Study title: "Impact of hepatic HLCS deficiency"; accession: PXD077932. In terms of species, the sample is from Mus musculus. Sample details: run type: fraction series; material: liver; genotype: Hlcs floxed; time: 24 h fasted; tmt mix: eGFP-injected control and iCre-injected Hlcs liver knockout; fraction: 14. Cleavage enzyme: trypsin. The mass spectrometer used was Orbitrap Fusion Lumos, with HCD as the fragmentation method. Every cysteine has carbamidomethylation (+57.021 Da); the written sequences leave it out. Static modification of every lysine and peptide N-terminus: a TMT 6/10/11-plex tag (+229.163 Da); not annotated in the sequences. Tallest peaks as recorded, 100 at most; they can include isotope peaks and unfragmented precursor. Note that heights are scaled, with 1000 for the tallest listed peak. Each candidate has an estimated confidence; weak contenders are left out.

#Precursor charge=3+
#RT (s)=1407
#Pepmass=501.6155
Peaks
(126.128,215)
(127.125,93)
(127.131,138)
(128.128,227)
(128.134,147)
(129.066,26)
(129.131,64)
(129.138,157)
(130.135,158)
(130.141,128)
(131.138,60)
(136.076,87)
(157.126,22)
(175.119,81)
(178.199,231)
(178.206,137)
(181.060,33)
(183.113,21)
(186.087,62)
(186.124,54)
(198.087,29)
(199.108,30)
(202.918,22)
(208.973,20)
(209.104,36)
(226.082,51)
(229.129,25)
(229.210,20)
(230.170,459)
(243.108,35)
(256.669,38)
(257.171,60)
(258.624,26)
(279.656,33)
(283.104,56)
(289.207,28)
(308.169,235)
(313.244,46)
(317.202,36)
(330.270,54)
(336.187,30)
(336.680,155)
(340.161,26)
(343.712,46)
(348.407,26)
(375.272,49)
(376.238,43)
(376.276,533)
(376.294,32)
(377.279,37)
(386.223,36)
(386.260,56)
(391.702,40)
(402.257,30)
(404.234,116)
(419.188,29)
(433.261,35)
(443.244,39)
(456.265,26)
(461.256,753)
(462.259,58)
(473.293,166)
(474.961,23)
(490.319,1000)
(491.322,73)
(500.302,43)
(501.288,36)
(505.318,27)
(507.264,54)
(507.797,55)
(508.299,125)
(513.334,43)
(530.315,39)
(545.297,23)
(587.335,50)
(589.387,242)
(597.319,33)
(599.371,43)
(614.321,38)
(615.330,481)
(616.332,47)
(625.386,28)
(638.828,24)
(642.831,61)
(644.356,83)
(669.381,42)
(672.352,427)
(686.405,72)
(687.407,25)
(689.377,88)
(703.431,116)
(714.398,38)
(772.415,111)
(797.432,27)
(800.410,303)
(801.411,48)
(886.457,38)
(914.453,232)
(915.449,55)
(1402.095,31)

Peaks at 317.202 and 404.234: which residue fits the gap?
Measured gap 87.032 versus residue mass 87.032: a match to serine (S).

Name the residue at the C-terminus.
Lysine, i.e. K.

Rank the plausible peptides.
SSGPGGQNVNK (99%)

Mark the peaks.
126.128 (reporter ion); 127.125 (reporter ion); 127.131 (reporter ion); 128.128 (reporter ion); 128.134 (reporter ion); 129.131 (reporter ion); 129.138 (reporter ion); 130.135 (reporter ion); 130.141 (reporter ion); 131.138 (reporter ion); 186.087 (int. GQ); 230.170 (cleaved tag); 243.108 (int. QN); 289.207 (a1); 317.202 (b1); 340.161 (int. PGGQ); 376.238 (a2); 376.276 (y1); 377.279 (y1 M+1); 386.223 (b2-H2O); 404.234 (b2); 433.261 (a3); 443.244 (b3-H2O); 461.256 (b3); 462.259 (b3 M+1); 473.293 (y2-NH3); 490.319 (y2); 491.322 (y2 M+1); 587.335 (a5); 589.387 (y3); 597.319 (b5-H2O); 615.330 (b5); 616.332 (b5 M+1); 644.356 (a6); 672.352 (b6); 686.405 (y4-NH3); 687.407 (y4-NH3 M+1); 703.431 (y4); 772.415 (a7); 800.410 (b7); 801.411 (b7 M+1); 886.457 (a8); 914.453 (b8); 915.449 (b8 M+1)

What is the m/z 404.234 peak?
Peak at m/z 404.234, assigned b2: the first 2 residues (SS), charge 1+.

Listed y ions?
y1, y2, y3 and y4.